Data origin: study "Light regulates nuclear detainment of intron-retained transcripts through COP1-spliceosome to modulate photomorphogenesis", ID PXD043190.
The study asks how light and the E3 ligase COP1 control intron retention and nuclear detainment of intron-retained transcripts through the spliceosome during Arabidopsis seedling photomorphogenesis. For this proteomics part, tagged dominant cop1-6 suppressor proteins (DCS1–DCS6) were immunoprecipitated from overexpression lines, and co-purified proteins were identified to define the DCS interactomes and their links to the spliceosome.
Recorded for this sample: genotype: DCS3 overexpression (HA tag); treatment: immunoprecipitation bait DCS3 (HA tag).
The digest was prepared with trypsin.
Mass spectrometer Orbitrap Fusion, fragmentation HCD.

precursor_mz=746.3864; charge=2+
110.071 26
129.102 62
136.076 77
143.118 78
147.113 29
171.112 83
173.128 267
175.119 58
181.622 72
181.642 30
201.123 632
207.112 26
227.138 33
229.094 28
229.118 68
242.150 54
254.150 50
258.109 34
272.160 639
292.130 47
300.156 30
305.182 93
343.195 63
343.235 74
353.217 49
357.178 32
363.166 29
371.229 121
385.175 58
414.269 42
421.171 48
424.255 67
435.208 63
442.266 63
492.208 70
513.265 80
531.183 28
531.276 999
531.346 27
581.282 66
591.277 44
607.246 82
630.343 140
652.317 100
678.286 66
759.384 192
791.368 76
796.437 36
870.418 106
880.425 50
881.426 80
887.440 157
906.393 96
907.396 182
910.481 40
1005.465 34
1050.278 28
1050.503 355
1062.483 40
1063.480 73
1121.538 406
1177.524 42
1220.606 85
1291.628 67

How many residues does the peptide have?
14 residues long.

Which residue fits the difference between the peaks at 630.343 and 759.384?
The gap equals 129.041 and corresponds to glutamate (E), which has a residue mass of 129.043.

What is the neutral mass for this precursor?
By the relation M = (m/z − 1.00728) × 2, M is 1490.758 Da.

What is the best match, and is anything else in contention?
SLAVAYQEVPEGTK (high, 99%)

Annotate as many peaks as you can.
- 147.113: y1
- 305.182: y3
- 531.276: y5
- 630.343: y6
- 759.384: y7
- 887.440: y8
- 1050.503: y9
- 1121.538: y10
- 1220.606: y11
- 1291.628: y12
- 201.123: b2
- 272.160: b3
- 371.229: b4
- 442.266: b5
- 129.102: y1-H2O
- 513.265: y5-H2O
- 870.418: y8-NH3
- 254.150: b3-H2O
- 353.217: b4-H2O
- 424.255: b5-H2O
- 173.128: a2
- 343.235: a4
- 414.269: a5
- 143.118: int(AV-CO)
- 171.112: int(AV)
- 229.118: int(EV)
- 242.150: int(AVA)
- 258.109: int(QE)
- 292.130: int(YQ)
- 357.178: int(QEV)
- 363.166: int(AYQ)
- 421.171: int(YQE)
- 492.208: int(AYQE)
- 136.076: immonium Y

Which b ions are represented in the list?
b2, b3, b4 and b5.